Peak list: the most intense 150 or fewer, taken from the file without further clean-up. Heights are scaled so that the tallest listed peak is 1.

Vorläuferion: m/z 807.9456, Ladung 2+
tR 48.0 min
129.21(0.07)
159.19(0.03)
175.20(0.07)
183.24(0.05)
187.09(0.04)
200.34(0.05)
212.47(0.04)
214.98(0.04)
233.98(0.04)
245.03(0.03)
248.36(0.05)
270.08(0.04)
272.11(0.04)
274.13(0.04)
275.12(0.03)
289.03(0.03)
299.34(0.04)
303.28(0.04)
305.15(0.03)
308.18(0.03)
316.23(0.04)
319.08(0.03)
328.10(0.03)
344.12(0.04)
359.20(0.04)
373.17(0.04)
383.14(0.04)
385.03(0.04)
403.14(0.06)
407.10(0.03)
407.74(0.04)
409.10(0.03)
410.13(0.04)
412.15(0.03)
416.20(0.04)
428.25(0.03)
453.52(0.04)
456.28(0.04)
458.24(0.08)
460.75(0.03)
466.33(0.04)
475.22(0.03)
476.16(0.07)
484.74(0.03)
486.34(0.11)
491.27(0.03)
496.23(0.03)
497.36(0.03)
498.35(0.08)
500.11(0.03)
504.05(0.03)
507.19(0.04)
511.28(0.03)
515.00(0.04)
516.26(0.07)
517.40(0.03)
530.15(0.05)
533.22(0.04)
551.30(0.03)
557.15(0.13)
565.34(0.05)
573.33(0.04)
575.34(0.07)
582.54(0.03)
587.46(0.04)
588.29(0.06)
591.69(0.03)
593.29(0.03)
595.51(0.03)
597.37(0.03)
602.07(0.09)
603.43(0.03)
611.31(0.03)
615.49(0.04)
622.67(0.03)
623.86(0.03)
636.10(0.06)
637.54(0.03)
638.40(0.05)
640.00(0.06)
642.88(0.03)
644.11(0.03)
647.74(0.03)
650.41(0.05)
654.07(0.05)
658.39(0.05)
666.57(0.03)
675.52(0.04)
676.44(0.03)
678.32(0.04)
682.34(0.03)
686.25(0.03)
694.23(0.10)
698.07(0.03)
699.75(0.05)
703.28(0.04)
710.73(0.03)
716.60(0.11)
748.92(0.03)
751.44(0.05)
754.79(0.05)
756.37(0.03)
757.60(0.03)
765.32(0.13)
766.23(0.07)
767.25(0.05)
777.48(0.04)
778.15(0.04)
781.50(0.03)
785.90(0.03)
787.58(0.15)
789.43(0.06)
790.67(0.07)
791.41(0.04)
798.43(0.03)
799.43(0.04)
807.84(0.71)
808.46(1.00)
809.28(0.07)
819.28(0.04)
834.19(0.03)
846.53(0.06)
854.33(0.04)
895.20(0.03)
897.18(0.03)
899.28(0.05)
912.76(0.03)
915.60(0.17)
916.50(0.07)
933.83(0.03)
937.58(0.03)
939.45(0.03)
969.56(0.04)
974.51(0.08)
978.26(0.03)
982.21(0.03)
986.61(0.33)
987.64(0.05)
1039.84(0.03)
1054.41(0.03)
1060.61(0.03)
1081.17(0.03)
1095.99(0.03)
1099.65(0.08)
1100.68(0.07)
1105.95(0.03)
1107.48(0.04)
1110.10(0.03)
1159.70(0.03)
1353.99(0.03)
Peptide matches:
1) LDDATIAQAQATLKR - 99%
Modifications: none
Calculated monoisotopic mass: 1613.8737 Da
Precursor error: +1.8 ppm
Protein's organism: Methylorubrum extorquens
Fragment ions:
mz,ion
175.20,y1
303.28,y2
517.40,y4
716.60,y6
787.58,y7
915.60,y8
986.61,y9
1099.65,y10
694.23,y13^2+
344.12,b3
516.26,b5
969.56,y9-NH3
498.35,b5-H2O
611.31,b6-H2O
682.34,b7-H2O
316.23,a3
916.50,y8 13C
987.64,y9 13C
1100.68,y10 13C

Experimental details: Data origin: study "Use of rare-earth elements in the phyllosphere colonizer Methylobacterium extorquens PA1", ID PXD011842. This one is from Methylorubrum extorquens PA1. Conditions of this sample: strain: PA1; material: bacterial cells; setting: in planta (Arabidopsis thaliana phyllosphere). The digestion used trypsin. For these measurements the instrument was Orbitrap Fusion and fragmentation was done by HCD. The fragment scans are low resolution (about ±0.5 m/z).